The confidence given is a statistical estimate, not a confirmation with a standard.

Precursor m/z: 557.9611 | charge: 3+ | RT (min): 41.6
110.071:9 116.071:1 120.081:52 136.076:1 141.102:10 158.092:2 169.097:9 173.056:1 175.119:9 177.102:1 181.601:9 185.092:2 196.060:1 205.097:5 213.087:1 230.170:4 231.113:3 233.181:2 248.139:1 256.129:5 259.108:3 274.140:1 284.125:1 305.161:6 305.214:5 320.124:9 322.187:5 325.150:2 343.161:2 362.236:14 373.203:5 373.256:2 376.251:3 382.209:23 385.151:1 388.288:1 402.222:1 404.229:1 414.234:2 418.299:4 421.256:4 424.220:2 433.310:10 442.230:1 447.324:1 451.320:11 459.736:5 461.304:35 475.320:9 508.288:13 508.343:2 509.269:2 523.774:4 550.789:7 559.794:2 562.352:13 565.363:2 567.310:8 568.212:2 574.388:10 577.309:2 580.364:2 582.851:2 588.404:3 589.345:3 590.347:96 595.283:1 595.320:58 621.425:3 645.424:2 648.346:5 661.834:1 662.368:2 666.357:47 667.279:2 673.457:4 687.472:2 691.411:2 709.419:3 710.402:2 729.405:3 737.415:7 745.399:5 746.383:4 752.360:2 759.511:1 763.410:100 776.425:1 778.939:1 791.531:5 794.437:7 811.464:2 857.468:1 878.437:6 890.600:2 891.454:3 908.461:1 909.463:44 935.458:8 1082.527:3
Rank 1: (tmtpro)-GVEFGDPASSVFR, almost certain
Modifications: a TMTpro tag on the N-terminus | Molecular formula: C69[13C]7H115N17[15N]2O23 | Theoretical neutral mass: 1670.8589 Da | Mass error: +1.6 ppm | Share of listed intensity explained: 80% | Backbone bonds with an ion: 12 of 12 | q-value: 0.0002 | Protein's organism: Mus musculus | Neutral mass: 1670.861 Da | Termini: one end was not made by the enzyme
Peaks accounted for:
- imm(F), 120.081
- internal PA-CO, 141.102
- y(1)-NH3, 158.092
- internal PA, 169.097
- internal GD, 173.056
- y(1), 175.119
- internal FG-CO, 177.102
- internal DP-CO, 185.092
- internal FG, 205.097
- internal DP, 213.087
- internal PAS, 256.129
- internal SSV, 274.140
- internal DPA, 284.125
- y(2)-NH3, 305.161
- cleaved tag, 305.214
- internal FGD, 320.124
- y(2), 322.187
- internal PASS, 343.161
- b(1), 362.236
- y(7)-H2O 2+, 373.203
- y(7) 2+, 382.209
- y(3)-NH3, 404.229
- y(3), 421.256
- a(2), 433.310
- internal PASSV, 442.230
- b(2), 461.304
- y(4), 508.288
- a(3), 562.352
- y(5)-H2O, 577.309
- b(3), 590.347
- y(5), 595.320
- y(6)-H2O, 648.346
- y(6), 666.357
- a(4), 709.419
- b(4), 737.415
- y(7)-H2O, 745.399
- y(7)-NH3, 746.383
- y(7), 763.410
- b(5)-H2O, 776.425
- b(5), 794.437
- y(8), 878.437
- b(6)-H2O, 891.454
- b(6), 909.463
- y(9), 935.458
- y(10), 1082.527

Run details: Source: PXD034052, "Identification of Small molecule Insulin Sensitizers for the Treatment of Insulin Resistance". Sample species: Mus musculus. Sample conditions: multiplex: pooled TMTpro-16plex channels of mixed experimental conditions. Proteolysis was carried out with trypsin. MS instrument: Orbitrap Eclipse | fragmentation: HCD.